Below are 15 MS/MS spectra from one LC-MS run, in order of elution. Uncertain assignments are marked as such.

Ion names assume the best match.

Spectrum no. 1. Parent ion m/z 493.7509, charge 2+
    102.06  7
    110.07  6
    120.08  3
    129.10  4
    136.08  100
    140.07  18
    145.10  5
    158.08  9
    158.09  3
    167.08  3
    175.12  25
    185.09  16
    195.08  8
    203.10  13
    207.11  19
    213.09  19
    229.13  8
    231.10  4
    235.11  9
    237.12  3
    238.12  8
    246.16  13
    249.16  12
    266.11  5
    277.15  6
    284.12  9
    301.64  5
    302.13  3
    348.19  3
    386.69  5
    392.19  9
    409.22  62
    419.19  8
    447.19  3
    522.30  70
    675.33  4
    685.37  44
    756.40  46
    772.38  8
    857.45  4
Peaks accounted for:
a_1	102.06
Y immonium	136.08
y_1-NH3	158.09
y_1	175.12
a_2	203.10
internal AY-CO	207.11
b_2-H2O	213.09
y_2-NH3	229.13
b_2	231.10
internal AY	235.11
y_2	246.16
internal YI-CO	249.16
internal YI	277.15
b_3-H2O	284.12
b_3	302.13
internal AYI	348.19
y_3-NH3	392.19
y_3	409.22
b_4-H2O	447.19
y_4	522.30
y_5	685.37
y_6	756.40
y_7	857.45
Sequence: ETAYIYAR (50%) or ETAYLYAR (50%)
The sequence fits with Ile and with Leu.
Observed mass: 985.487 Da

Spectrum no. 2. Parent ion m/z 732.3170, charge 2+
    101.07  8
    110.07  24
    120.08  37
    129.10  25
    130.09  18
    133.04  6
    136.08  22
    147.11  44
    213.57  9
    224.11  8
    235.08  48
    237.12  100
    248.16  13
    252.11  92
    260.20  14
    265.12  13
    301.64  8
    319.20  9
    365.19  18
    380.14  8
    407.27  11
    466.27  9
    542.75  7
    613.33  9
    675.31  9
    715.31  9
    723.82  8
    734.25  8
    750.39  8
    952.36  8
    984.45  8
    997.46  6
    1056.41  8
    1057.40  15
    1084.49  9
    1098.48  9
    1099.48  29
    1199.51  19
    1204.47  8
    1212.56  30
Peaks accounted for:
H immonium	110.07
F immonium	120.08
y_1-H2O	129.10
y_1-NH3	130.09
C(cam) immonium	133.04
Y immonium	136.08
y_1	147.11
a_2	237.12
y_2	248.16
b_2	265.12
y_3	319.20
b_3	380.14
y_4	466.27
y_9 2+	542.75
y_5	613.33
y_6	750.39
y_8	997.46
y_9	1084.49
y_10	1199.51
Sequence: TYDSSC[Carbamidomethyl]HFFATK (99%)
Theoretical neutral mass: 1462.6187 Da
Intensity explained: 52%
Observed mass: 1462.619 Da
Further peaks fit a co-eluting peptide: NHIDEC[Carbamidomethyl]SAEFLK, charge 2, m/z 731.84; its peaks: b_2 252.11, y_2 260.20, b_3 365.19, y_3 407.27, b_9 1056.41, y_9 1098.48

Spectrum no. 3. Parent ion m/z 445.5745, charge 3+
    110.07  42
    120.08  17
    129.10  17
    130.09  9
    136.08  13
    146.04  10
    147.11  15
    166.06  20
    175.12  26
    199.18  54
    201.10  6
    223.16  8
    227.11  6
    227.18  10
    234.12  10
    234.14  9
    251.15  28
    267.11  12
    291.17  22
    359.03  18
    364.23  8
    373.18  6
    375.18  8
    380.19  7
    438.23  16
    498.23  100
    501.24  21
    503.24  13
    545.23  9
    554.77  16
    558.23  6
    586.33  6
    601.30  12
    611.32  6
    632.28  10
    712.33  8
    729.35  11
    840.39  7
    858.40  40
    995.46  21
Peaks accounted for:
H immonium	110.07
F immonium	120.08
y_1-H2O	129.10
y_1-NH3	130.09
Y immonium	136.08
y_1	147.11
a_2	199.18
internal IH-CO	223.16
b_2	227.18
y_2	234.14
internal IH	251.15
internal HE	267.11
y_3	291.17
internal IIH	364.23
internal IHE	380.19
y_4	438.23
y_8 2+	498.23
y_9 2+	554.77
internal HEQY	558.23
y_5	601.30
y_10 2+	611.32
y_6-NH3	712.33
y_6	729.35
y_7-H2O	840.39
y_7	858.40
y_8	995.46
Sequence: IIIHEQYFGSK (99%)
Theoretical neutral mass: 1333.7030 Da
Intensity explained: 75%
Observed mass: 1333.702 Da

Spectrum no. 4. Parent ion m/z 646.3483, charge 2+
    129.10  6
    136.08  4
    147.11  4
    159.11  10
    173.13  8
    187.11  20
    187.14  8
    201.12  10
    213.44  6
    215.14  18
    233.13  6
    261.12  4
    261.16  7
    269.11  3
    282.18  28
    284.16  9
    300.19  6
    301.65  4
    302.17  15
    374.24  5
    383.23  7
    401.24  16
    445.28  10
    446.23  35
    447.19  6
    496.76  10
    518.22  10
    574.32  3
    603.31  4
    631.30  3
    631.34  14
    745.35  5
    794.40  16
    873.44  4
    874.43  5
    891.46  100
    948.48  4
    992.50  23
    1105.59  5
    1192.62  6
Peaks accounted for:
y_1-H2O	129.10
Y immonium	136.08
y_1	147.11
a_2	159.11
internal SI-CO	173.13
b_2	187.11
internal IT-CO	187.14
internal SI	201.12
internal IT	215.14
internal PY-CO	233.13
internal PY	261.12
y_2	261.16
b_3-H2O	282.18
internal SIT-H2O	284.16
b_3	300.19
internal SIT	302.17
y_3	374.24
b_4-H2O	383.23
b_4	401.24
y_4	445.28
y_8 2+	446.23
internal PYGE	447.19
y_9 2+	496.76
internal PYGEA	518.22
y_5	574.32
y_6	631.34
y_7	794.40
y_8-H2O	873.44
y_8-NH3	874.43
y_8	891.46
y_9	992.50
y_10	1105.59
y_11	1192.62
Sequence: VSITPYGEALNK (99%)
Theoretical neutral mass: 1290.6820 Da
Intensity explained: 94%
Observed mass: 1290.682 Da

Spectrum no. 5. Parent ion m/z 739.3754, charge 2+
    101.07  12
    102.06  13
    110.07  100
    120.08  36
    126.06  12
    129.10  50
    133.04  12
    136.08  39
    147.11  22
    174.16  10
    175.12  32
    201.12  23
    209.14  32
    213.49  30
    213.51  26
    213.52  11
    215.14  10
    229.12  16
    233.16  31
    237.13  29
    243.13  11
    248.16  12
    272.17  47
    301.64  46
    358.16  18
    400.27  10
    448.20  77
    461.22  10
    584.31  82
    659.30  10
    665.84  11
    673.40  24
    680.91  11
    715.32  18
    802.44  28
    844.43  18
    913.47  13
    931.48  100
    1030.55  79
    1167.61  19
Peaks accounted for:
E immonium	102.06
H immonium	110.07
F immonium	120.08
Y immonium	136.08
y_1	175.12
internal VE-CO	201.12
internal HV-CO	209.14
internal VE	229.12
internal HV	237.13
internal VEE	358.16
b_3	448.20
y_11 2+	584.31
y_12 2+	665.84
y_7	673.40
y_8	802.44
y_9-H2O	913.47
y_9	931.48
y_10	1030.55
y_11	1167.61
Sequence: FYHVEEGSALLGR (99%)
Theoretical neutral mass: 1476.7361 Da
Intensity explained: 65%
Observed mass: 1476.736 Da

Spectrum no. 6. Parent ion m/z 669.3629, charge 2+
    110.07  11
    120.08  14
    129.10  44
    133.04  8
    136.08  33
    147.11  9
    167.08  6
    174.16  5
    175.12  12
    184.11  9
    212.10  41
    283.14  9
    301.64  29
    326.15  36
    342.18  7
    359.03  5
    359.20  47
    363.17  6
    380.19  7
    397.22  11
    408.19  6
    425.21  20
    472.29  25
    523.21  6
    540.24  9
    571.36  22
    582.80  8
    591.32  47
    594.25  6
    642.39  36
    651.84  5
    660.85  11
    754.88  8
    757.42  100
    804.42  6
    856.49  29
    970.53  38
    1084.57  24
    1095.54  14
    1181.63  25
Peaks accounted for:
a_2	129.10
y_1	175.12
internal PN-CO	184.11
internal PN	212.10
internal PNN	326.15
y_3-NH3	342.18
y_3	359.20
internal VPNN	425.21
y_4	472.29
internal PNNVD	540.24
y_5	571.36
y_11-NH3 2+	582.80
y_11 2+	591.32
y_6	642.39
precursor-NH3 2+	660.85
y_7	757.42
y_8	856.49
y_9	970.53
y_10	1084.57
y_11	1181.63
Sequence: GVPNNVDAVLPSR (99%)
Theoretical neutral mass: 1336.7099 Da
Intensity explained: 74%
Observed mass: 1336.711 Da

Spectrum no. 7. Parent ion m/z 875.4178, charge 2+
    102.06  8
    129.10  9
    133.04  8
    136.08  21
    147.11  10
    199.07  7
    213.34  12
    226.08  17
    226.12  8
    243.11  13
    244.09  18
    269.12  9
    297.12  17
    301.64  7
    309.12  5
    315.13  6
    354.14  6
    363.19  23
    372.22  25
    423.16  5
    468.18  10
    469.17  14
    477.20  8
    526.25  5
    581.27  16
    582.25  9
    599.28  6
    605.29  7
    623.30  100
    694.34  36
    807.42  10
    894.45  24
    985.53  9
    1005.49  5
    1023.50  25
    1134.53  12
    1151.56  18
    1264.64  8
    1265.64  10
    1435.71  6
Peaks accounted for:
a_1	102.06
y_1-H2O	129.10
Y immonium	136.08
y_1	147.11
b_2-H2O	226.08
internal NAG	243.11
b_2	244.09
b_3-H2O	297.12
b_3	315.13
b_4-H2O	354.14
y_3	363.19
b_5-H2O	468.18
b_5-NH3	469.17
internal PYSE	477.20
y_4	526.25
b_6-H2O	581.27
b_6-NH3	582.25
b_6	599.28
y_5-H2O	605.29
y_5	623.30
y_6	694.34
y_7	807.42
y_8	894.45
y_9-H2O	1005.49
y_9	1023.50
y_10-NH3	1134.53
y_10	1151.56
y_11	1264.64
y_11 isotope	1265.64
y_13	1435.71
Sequence: ENAGNLQESLAPYSEK (99%)
Theoretical neutral mass: 1748.8217 Da
Intensity explained: 84%
Observed mass: 1748.821 Da

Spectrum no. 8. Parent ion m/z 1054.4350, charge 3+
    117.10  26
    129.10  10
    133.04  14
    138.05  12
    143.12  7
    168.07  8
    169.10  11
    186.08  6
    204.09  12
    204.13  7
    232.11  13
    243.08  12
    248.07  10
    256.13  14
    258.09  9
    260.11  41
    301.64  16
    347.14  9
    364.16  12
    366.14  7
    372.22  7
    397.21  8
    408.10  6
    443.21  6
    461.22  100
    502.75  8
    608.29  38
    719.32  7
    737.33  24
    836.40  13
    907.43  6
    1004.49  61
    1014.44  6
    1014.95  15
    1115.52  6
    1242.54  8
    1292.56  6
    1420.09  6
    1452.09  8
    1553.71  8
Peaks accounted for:
y_1-H2O	129.10
C(cam) immonium	133.04
internal PA	169.10
y_2	204.13
a_2	232.11
internal C[Carbamidomethyl]S	248.07
internal PC[Carbamidomethyl]	258.09
b_2	260.11
b_3	347.14
y_3	364.16
internal PAVE	397.21
internal C[Carbamidomethyl]SC[Carbamidomethyl]	408.10
y_4-H2O	443.21
y_4	461.22
y_9 2+	502.75
y_5	608.29
y_6-H2O	719.32
y_6	737.33
y_7	836.40
y_8	907.43
y_9	1004.49
y_10-NH3	1115.52
Sequence: VC[Carbamidomethyl]SC[Carbamidomethyl]ATGYM[Oxidation]LHDDQNTC[Carbamidomethyl]QPAVEFPC[Carbamidomethyl]GK (90%)
Theoretical neutral mass: 3160.2817 Da
Intensity explained: 69%
Observed mass: 3160.283 Da

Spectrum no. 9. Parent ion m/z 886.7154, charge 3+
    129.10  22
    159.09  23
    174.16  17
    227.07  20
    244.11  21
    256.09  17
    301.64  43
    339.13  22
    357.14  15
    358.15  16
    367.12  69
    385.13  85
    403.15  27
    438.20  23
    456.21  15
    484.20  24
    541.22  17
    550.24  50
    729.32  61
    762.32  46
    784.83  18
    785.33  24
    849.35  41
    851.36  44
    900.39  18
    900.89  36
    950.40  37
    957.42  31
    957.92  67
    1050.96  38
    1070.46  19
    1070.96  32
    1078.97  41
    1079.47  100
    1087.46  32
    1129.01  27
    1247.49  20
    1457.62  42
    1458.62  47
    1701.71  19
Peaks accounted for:
W immonium	159.09
b_2-H2O	227.07
internal GW	244.11
internal GWN	358.15
b_4-H2O	385.13
b_4	403.15
b_5-H2O	484.20
b_6-H2O	541.22
y_4	550.24
y_12 2+	729.32
y_6	762.32
y_13-H2O 2+	784.83
y_13-H2O 2+ isotope	785.33
y_7	849.35
y_15 2+	900.39
y_15 2+ isotope	900.89
y_8	950.40
y_16 2+	957.42
y_16 2+ isotope	957.92
y_18-NH3 2+	1070.46
y_18-NH3 2+ isotope	1070.96
y_18 2+	1078.97
y_18 2+ isotope	1079.47
y_9	1087.46
y_10	1247.49
y_12	1457.62
y_12 isotope	1458.62
Sequence: EDGTVGWNVNEPLC[Carbamidomethyl]HTSPDQC[Carbamidomethyl]SR (99%)
Theoretical neutral mass: 2657.1235 Da
Intensity explained: 73%
Observed mass: 2657.124 Da

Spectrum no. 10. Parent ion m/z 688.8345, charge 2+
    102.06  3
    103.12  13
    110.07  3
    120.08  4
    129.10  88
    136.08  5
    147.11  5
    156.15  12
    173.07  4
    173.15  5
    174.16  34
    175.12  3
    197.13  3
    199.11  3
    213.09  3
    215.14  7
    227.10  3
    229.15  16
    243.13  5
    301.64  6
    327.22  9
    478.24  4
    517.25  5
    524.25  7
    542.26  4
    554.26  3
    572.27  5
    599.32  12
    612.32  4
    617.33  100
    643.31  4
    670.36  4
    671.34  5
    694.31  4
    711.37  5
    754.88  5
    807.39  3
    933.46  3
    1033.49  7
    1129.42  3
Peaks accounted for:
a_1	102.06
y_1-H2O	129.10
y_1	147.11
a_2	215.14
b_2	243.13
y_9 2+	517.25
y_6	694.31
y_7	807.39
y_9	1033.49
Sequence: EITPEITEMADK (90%)
Theoretical neutral mass: 1375.6541 Da
Intensity explained: 30%
Observed mass: 1375.654 Da

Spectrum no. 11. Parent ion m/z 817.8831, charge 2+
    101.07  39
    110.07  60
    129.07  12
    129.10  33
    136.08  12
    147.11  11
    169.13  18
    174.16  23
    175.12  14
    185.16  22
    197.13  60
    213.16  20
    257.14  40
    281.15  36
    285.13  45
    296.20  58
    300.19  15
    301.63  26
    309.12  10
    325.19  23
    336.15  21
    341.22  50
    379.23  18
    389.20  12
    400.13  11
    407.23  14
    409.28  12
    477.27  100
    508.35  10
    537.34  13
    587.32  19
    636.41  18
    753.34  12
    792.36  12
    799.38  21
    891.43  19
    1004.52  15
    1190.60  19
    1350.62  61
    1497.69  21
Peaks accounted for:
H immonium	110.07
Y immonium	136.08
y_1	175.12
a_2	257.14
b_2	285.13
y_6	792.36
y_7	891.43
y_8	1004.52
y_9	1190.60
y_10	1350.62
y_11	1497.69
Sequence: HFC[Carbamidomethyl]WIVNNYPER (99%)
Theoretical neutral mass: 1633.7460 Da
Intensity explained: 30%
Observed mass: 1633.752 Da

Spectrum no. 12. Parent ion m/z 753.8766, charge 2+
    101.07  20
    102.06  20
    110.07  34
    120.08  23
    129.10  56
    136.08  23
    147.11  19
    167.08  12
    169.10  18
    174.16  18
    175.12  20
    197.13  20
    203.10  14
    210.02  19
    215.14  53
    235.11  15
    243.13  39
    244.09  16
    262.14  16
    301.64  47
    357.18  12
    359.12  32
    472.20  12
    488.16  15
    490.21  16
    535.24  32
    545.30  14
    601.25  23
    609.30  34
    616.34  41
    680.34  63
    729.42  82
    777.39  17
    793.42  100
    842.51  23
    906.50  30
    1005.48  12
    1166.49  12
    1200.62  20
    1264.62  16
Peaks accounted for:
Q immonium	101.07
E immonium	102.06
y_1	175.12
a_2	215.14
b_2	243.13
internal DQI	357.18
internal DDQ	359.12
internal DDQI	472.20
internal EDDQ	488.16
y_5-CH4SO	545.30
b_5	601.25
y_5	609.30
y_6-CH4SO	616.34
y_6	680.34
y_7-CH4SO	729.42
y_7	793.42
y_8-CH4SO	842.51
y_8	906.50
y_11-CH4SO	1200.62
y_11	1264.62
Sequence: IEDDQILASSM[Oxidation]LR (99%)
Theoretical neutral mass: 1505.7396 Da
Intensity explained: 61%
Observed mass: 1505.739 Da

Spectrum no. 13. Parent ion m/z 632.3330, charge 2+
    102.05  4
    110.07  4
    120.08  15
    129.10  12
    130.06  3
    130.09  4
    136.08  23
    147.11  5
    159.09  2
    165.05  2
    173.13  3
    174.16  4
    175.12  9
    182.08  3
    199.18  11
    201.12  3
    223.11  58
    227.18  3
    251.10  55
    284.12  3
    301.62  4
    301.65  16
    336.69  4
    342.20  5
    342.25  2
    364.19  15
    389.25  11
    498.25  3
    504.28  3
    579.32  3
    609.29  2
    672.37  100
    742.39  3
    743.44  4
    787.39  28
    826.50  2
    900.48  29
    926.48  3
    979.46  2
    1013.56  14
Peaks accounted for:
Y immonium	136.08
y_1	175.12
internal II-CO	199.18
a_2	223.11
internal II	227.18
b_2	251.10
internal DPA	284.12
y_6 2+	336.69
internal IID	342.20
b_3	364.19
y_3	389.25
internal PADIT	498.25
y_4	504.28
y_6	672.37
y_7	787.39
y_8	900.48
y_9	1013.56
Sequence: SYIIDPADITR (99%)
Theoretical neutral mass: 1262.6507 Da
Intensity explained: 78%
Observed mass: 1262.651 Da

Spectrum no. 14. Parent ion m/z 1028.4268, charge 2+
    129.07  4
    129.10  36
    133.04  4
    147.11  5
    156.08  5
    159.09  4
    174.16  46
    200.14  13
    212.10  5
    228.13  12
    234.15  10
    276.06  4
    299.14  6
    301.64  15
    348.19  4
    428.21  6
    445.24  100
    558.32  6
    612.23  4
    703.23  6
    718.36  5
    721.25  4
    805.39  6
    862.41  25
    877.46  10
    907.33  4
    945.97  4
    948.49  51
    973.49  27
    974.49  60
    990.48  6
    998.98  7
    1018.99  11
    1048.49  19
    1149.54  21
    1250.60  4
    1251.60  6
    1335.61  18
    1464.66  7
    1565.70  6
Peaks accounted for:
b_2	129.07
y_1-H2O	129.10
C(cam) immonium	133.04
y_1	147.11
W immonium	159.09
internal PN	212.10
y_2	234.15
internal DC[Carbamidomethyl]	276.06
internal PNS	299.14
y_3	348.19
y_4-NH3	428.21
y_4	445.24
y_5	558.32
b_7-H2O	703.23
y_6	718.36
b_7	721.25
y_7	805.39
y_8	862.41
b_8	907.33
y_9	1048.49
y_10	1149.54
y_11	1335.61
y_12	1464.66
y_13	1565.70
Sequence: GASDC[Carbamidomethyl]TEWTWGSC[Carbamidomethyl]IPNSK (99%)
Theoretical neutral mass: 2054.8462 Da
Intensity explained: 53%
Observed mass: 2054.839 Da

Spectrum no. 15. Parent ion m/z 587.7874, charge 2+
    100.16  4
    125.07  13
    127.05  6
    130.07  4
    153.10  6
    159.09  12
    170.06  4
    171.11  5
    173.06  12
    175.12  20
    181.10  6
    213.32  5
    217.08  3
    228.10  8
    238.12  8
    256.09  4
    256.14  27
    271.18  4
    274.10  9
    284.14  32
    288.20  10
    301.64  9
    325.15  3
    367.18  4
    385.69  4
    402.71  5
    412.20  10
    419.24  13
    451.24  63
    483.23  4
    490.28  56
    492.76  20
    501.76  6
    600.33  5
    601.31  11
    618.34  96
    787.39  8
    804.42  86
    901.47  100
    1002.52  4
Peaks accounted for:
W immonium	159.09
b_2	173.06
y_1	175.12
internal DT	217.08
b_3-H2O	256.09
internal PW-CO	256.14
y_2-NH3	271.18
b_3	274.10
internal PW	284.14
y_2	288.20
y_6 2+	402.71
internal PWQ	412.20
y_3	419.24
y_7 2+	451.24
internal PWQA	483.23
y_4	490.28
y_8-H2O 2+	492.76
y_8 2+	501.76
y_5-NH3	601.31
y_5	618.34
y_6-NH3	787.39
y_6	804.42
y_7	901.47
y_8	1002.52
Sequence: GDTPWQAMLR (99%)
Theoretical neutral mass: 1173.5601 Da
Intensity explained: 86%
Observed mass: 1173.560 Da

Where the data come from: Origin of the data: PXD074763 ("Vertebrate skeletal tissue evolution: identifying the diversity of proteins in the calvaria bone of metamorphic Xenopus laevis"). Sample origin: Xenopus laevis. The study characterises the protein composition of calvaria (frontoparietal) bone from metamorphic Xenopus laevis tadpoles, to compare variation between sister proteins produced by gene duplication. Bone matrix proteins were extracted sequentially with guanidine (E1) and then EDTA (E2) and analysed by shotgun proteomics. Experimental condition: material: calvaria bone (frontoparietal); time: stage NF60 (metamorphic tadpole). The proteins were cleaved with trypsin. Mass spectrometer: Q Exactive HF-X. Fragmentation method: HCD.